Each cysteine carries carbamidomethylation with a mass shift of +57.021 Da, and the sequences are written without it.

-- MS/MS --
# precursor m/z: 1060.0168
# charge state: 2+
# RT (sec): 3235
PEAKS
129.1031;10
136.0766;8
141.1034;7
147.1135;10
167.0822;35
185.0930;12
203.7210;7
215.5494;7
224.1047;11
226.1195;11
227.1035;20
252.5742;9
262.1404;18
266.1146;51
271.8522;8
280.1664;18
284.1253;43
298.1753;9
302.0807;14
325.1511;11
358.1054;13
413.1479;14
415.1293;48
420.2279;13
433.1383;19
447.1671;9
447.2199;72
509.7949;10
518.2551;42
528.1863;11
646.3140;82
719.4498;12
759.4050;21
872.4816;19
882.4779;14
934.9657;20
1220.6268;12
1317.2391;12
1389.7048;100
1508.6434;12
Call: [Carbamyl]-ACTGPSLPSAFDILGAAGQDK
Reliability: highly likely
Other candidates: nothing close
Precursor mass error: +6.5 ppm
Matched intensity: 51%
Bond coverage: 8 of 20
Protein match: TIR domain-containing adapter molecule 1 (TICAM1, Q8IUC6)
Location: 2-22
Peaks accounted for: 129.1031: y1-H2O, 147.1135: y1, 167.0822: internal-PS-H2O, 185.0930: internal-PS, 262.1404: y2, 280.1664: internal-PSL-H2O, 298.1753: internal-PSL, 447.2199: y4, 518.2551: y5, 646.3140: y7, 759.4050: y8, 872.4816: y9, 1389.7048: y14

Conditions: The sample derives from Homo sapiens. Digestion enzyme: trypsin. MS2 fragmentation method: HCD.